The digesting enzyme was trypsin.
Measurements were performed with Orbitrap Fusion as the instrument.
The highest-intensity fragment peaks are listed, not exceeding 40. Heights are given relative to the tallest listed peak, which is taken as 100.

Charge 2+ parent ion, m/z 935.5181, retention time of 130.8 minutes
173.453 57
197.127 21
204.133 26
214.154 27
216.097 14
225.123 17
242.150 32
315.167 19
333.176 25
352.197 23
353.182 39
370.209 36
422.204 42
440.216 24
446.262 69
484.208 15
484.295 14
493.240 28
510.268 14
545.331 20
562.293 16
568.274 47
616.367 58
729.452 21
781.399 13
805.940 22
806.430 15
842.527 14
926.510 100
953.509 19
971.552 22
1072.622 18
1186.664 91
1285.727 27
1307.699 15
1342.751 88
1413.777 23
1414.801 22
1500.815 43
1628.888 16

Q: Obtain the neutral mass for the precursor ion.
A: The calculation (m/z − 1.00728) × 2 returns 1869.022 Da.

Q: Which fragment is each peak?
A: y2 +GK = 204.133 | y3 +E = 333.176 | y4 +L = 446.262 | y5 +V = 545.331 | y6 +A = 616.367 | y7 +I = 729.452 | y8 +L = 842.527 | y10 +TE = 1072.622 | y11 +N = 1186.664 | y12 +V = 1285.727 | y13 +G = 1342.751 | y14 +A = 1413.777 | y15 +S = 1500.815 | y16 +Q = 1628.888 | b2 +QL = 242.150 | b3 +Q = 370.209 | y3-H2O = 315.167 | y16-H2O^2+ = 805.940 | y16-NH3^2+ = 806.430 | b2-NH3 = 225.123 | b3-H2O = 352.197 | b3-NH3 = 353.182 | b4-NH3 = 440.216 | b5-H2O = 510.268 | b6-NH3 = 568.274 | b8-NH3 = 781.399 | b13-H2O = 1307.699 | a2 = 214.154 | precursor-H2O^2+ = 926.510 | int QS = 216.097

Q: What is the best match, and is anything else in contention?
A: QLQSAGVNTELIAVLEGK (high)

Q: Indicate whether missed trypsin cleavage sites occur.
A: Missed cleavages: none.

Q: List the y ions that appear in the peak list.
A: y2, y3, y4, y5, y6, y7, y8, y10, y11, y12, y13, y14, y15 and y16.

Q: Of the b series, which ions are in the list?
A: b2 and b3.

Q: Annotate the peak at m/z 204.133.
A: The peak at m/z 204.133 is y2: the last 2 residues (GK), charge 1+.